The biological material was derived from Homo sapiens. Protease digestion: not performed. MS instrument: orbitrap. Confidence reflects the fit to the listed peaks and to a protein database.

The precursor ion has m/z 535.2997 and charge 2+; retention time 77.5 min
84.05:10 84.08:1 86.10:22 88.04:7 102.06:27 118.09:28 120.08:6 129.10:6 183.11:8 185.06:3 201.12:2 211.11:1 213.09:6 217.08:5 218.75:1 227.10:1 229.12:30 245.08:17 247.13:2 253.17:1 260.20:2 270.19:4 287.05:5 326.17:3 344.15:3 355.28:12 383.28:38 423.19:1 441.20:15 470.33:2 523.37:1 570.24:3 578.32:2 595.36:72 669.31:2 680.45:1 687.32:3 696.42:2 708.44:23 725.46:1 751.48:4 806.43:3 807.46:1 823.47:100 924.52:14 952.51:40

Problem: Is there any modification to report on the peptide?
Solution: No, there is none to report.

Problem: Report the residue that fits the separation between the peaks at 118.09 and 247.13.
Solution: Gap of 129.04 observed, consistent with residue mass 129.04 for glutamate (E).

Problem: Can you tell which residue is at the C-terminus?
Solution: Residue: valine (V).

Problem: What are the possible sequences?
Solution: RLLPDLDEV
Certainty: almost certain, 99%
Also possible: none found

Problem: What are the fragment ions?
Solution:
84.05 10 imm(E-H2O)
84.08 1 none
86.10 22 imm(L/I)
88.04 7 imm(D)
102.06 27 imm(E)
118.09 28 y1
120.08 6 none
129.10 6 none
183.11 8 none
185.06 3 none
201.12 2 none
211.11 1 none
213.09 6 int(PD)
217.08 5 int(DE-CO)
218.75 1 none
227.10 1 none
229.12 30 y2-H2O
245.08 17 int(DE)
247.13 2 y2
253.17 1 b2-NH3
260.20 2 none
270.19 4 b2
287.05 5 none
326.17 3 int(LPD)
344.15 3 y3-H2O
355.28 12 a3
383.28 38 b3
423.19 1 none
441.20 15 int(PDLD)
470.33 2 none
523.37 1 none
570.24 3 int(PDLDE)
578.32 2 b5-NH3
595.36 72 b5
669.31 2 y6-H2O
680.45 1 a6
687.32 3 y6
696.42 2 none
708.44 23 b6
725.46 1 none
751.48 4 none
806.43 3 none
807.46 1 none
823.47 100 b7
924.52 14 a8
952.51 40 b8

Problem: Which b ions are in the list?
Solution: b2, b3, b5, b6, b7 and b8.